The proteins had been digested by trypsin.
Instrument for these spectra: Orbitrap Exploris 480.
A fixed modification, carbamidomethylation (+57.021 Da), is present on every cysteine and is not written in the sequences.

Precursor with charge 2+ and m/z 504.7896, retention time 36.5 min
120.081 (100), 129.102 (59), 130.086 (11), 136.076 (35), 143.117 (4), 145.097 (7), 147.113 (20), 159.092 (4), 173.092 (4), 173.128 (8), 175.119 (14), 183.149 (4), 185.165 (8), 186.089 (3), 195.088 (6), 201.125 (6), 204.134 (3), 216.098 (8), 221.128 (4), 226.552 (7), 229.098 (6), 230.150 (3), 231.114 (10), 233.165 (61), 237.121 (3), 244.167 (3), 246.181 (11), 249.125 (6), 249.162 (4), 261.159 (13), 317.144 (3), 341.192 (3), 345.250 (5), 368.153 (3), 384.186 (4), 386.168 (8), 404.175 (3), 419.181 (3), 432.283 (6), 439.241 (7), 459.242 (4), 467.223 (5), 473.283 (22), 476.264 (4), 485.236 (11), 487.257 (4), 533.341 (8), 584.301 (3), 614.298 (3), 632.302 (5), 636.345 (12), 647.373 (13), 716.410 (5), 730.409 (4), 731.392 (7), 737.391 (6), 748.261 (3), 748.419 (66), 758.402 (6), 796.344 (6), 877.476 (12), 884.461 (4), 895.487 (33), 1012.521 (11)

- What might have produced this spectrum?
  {"IFTNTSVVK": "99%"}

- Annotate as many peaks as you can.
  120.081 -> immonium F; 129.102 -> y1-H2O+; 130.086 -> y1-NH3+; 147.113 -> y1+; 216.098 -> TN internal; 221.128 -> FT-CO internal; 231.114 -> FT-H2O internal; 233.165 -> a2+; 246.181 -> y2+; 249.125 -> FT internal; 261.159 -> b2+; 317.144 -> TNT internal; 345.250 -> y3+; 404.175 -> TNTS internal; 432.283 -> y4+; 439.241 -> y8-H2O++; 647.373 -> y6+; 730.409 -> y7-H2O+; 731.392 -> y7-NH3+; 748.419 -> y7+; 877.476 -> y8-H2O+; 895.487 -> y8+
Likely also present: ATDSKGAFTYGQLR/3 at m/z 505.59, with 173.092 -> b2+; 175.119 -> y1+; 473.283 -> y4+; 636.345 -> y5+; 737.391 -> y6+; 884.461 -> y7+; 1012.521 -> y9+